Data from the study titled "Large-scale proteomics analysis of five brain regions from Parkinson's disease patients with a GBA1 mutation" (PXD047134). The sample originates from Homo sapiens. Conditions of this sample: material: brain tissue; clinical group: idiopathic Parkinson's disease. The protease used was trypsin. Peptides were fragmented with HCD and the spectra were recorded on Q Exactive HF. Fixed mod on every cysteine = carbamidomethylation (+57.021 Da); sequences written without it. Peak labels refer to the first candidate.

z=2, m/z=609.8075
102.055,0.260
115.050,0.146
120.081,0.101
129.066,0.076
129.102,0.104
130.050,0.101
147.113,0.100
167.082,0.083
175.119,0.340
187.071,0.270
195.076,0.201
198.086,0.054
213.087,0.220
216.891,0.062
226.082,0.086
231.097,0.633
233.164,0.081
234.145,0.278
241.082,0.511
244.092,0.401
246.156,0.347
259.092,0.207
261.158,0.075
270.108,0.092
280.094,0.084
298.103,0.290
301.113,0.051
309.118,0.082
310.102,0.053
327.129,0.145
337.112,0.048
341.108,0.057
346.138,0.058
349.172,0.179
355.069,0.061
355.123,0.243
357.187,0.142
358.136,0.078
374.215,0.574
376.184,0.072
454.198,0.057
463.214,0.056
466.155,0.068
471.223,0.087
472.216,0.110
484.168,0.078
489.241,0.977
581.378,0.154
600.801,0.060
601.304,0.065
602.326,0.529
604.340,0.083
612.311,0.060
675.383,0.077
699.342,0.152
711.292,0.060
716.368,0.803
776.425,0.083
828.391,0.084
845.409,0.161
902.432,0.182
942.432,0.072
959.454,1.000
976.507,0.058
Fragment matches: 175.119 (y1), 604.340 (y6), 675.383 (y7), 776.425 (y8), 976.507 (y10), 226.082 (b2-NH3), 600.801 (p-H2O++), 102.055 (E immonium), 601.304 (p-H2O++ 13C)
Possible sequences:
* QNAETASAVATR | 90%
Molecular formula: C48H83N17O20
Calculated monoisotopic mass: 1217.6000 Da
Precursor error: +0.3 ppm
Share of listed intensity explained: 9%
Bonds covered: 5 of 11
Protein: Nuclear receptor coactivator 7 (NCOA7, Q8NI08)
Position in protein: 26-37
Measured neutral mass: 1217.600 Da
Probably co-isolated: EEGGENLDQAR (2+), giving 246.156 (y2), 259.092 (b2), 374.215 (y3), 489.241 (y4), 602.326 (y5), 716.368 (y6), 845.409 (y7), 902.432 (y8), 959.454 (y9)